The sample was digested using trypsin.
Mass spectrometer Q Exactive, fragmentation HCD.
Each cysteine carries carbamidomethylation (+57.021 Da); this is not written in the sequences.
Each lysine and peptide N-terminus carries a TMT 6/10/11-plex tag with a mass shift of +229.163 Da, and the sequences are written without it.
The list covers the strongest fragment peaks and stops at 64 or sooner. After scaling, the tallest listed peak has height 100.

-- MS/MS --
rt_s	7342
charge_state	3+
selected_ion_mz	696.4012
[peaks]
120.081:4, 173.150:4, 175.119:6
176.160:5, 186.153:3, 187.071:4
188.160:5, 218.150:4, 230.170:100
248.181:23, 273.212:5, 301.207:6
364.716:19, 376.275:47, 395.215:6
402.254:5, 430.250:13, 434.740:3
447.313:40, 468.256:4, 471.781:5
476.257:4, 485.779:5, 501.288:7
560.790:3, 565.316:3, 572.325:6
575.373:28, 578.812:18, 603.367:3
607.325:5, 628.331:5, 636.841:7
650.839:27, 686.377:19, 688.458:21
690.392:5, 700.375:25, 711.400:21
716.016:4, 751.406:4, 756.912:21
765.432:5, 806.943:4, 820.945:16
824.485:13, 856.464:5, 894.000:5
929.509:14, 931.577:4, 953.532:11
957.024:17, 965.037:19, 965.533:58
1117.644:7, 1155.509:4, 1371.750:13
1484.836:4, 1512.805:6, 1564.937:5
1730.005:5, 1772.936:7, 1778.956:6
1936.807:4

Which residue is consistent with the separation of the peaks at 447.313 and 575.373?
The gap is 128.060, which matches glutamine (Q), residue mass 128.059.

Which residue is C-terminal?
Lysine, written K.

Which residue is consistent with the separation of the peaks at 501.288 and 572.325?
Gap 71.037: alanine (A), residue mass 71.037.

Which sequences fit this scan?
AEAARIEGEGSVLQAK [0.99]

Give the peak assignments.
internal EG (187.071), intact tag (230.170), a1+ (273.212), b1+ (301.207), b5++ (364.716), y1+ (376.275), a2+ (402.254), b2+ (430.250), y2+ (447.313), b7++ (485.779), b3+ (501.288), b4+ (572.325), y3+ (575.373), b9++ (578.812), b10++ (607.325), b11++ (650.839), y4+ (688.458), p-H2O+++ (690.392), b12++ (700.375), b5-NH3+ (711.400), b13++ (756.912), b14++ (820.945), b6-NH3+ (824.485), b15++ (856.464), y15++ (894.000), y7+ (931.577), b7-NH3+ (953.532), y9+ (1117.644)